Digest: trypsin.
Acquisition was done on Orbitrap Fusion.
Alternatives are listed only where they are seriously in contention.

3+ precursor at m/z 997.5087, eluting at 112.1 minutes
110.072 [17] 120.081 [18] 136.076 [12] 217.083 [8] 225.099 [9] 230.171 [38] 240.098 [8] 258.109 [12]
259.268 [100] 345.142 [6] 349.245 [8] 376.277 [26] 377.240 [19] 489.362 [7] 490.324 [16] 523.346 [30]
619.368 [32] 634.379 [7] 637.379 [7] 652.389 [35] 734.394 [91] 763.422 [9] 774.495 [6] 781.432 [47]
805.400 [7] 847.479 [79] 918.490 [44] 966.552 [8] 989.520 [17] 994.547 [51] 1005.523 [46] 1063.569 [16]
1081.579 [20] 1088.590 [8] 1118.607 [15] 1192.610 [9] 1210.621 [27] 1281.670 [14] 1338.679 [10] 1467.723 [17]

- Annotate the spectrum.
  b4 734.394
b5 847.479
b6 994.547
y4 781.432
y6 1005.523
y5 918.490
whole tag 230.171
y3 652.389
b3 619.368
y2 523.346
b8 1210.621
y1 376.277
b7 1081.579
b1 377.240
imm(F) 120.081
imm(H) 110.072
b10 1467.723
b7-18 1063.569
b2 490.324
y7 1118.607
y8 1281.670
int. EQ 258.109
imm(Y) 136.076
b9 1338.679
b8-18 1192.610
int. SH 225.099
y4-18 763.422
int. EQ-18 240.098
a1 349.245
a6 966.552
int. SE 217.083
y3-18 634.379
int. SEQ 345.142

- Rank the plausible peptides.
  1) (+229.16)-FLEN(+0.98)LFSEQEIEYLSHEEFK(+229.16) - 99%

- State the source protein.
  D-ribose pyranase (rbsD, P36946), residues 83 to 102.